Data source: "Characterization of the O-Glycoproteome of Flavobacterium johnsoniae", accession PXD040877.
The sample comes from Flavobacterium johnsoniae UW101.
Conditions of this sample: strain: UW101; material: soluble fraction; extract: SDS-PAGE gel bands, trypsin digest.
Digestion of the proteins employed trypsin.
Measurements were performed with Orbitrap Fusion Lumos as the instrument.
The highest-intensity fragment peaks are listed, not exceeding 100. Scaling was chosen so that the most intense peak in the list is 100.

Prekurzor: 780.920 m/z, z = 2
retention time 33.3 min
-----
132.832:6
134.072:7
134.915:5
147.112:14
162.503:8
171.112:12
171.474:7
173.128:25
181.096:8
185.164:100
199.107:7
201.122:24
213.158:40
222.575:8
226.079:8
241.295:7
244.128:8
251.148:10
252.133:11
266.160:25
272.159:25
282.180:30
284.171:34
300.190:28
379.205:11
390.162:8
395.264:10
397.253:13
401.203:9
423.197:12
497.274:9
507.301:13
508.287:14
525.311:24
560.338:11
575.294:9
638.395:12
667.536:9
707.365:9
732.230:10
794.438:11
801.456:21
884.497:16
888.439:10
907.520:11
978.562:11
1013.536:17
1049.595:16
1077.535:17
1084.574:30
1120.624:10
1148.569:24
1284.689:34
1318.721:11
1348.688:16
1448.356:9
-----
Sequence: VISLAEM(+15.99)YIQIHK, firm, 99%
Theoretical neutral mass: 1559.8382 Da
Intensity explained: 70%
Bonds covered: 10 of 12
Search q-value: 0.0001
Protein: Lipopolysaccharide biosynthesis protein (Fjoh_0352, A5FN30)
Fragment assignments:
147.112  y1 +K
284.171  y2 +H
397.253  y3 +I
525.311  y4 +Q
638.395  y5 +I
801.456  y6 +Y
1077.535  y8 +EM(+15.99)
1148.569  y9 +A
1348.688  y11 +SL
213.158  b2 +VI
300.190  b3 +S
266.160  y2-H2O
507.301  y4-H2O
508.287  y4-NH3
884.497  y7-CH4SO
1013.536  y8-CH4SO
1084.574  y9-CH4SO
1284.689  y11-CH4SO
282.180  b3-H2O
395.264  b4-H2O
185.164  a2
173.128  internal IS-CO
201.122  internal IS
251.148  internal IH
272.159  internal SLA
379.205  internal QIH
401.203  internal SLAE